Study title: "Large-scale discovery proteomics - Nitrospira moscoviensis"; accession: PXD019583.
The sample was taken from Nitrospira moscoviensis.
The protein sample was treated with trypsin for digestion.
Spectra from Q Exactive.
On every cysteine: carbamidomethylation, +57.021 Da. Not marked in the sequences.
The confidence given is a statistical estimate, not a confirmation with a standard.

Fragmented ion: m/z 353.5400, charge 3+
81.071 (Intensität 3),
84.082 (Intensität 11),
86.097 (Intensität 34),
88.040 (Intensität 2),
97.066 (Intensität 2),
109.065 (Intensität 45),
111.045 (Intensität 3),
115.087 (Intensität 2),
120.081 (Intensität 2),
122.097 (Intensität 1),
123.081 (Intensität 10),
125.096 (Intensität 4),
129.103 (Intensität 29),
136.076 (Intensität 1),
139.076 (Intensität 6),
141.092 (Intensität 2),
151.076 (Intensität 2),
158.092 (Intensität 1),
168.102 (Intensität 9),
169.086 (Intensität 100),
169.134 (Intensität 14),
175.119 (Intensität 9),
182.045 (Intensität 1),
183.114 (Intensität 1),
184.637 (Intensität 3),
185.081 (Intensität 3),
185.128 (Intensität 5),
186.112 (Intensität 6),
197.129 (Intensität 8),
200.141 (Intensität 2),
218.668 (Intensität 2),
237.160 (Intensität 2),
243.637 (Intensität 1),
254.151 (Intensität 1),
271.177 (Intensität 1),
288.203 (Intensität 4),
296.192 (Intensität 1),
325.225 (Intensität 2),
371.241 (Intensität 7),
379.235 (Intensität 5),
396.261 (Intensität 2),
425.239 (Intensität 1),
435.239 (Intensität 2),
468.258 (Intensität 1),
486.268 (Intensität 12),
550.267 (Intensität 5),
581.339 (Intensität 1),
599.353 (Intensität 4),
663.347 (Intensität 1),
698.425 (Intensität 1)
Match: AKPVIDM[+15.9949]IR
Match confidence: 0.98
Elemental formula: C46H83N13O13S
Precursor mass error: +2.6 ppm
Cleavages seen: 6 of 8
From protein: Large ribosomal subunit protein uL22 (rplV, A0A0K2G9U8)
Position in protein: 18-26
Observed mass: 1057.598 Da
Marked peaks: y1 175.119, y2 288.203, y3 435.239, y4 550.267, y5 663.347, b2 200.141, b4 396.261, y1-NH3 158.092, y2-NH3 271.177, y3-CH4SO 371.241, y4-CH4SO 486.268, y5-CH4SO 599.353, y6-CH4SO 698.425, b2-NH3 183.114, b4-NH3 379.235, K-NH3 immonium 84.082, L/I immonium 86.097, D immonium 88.040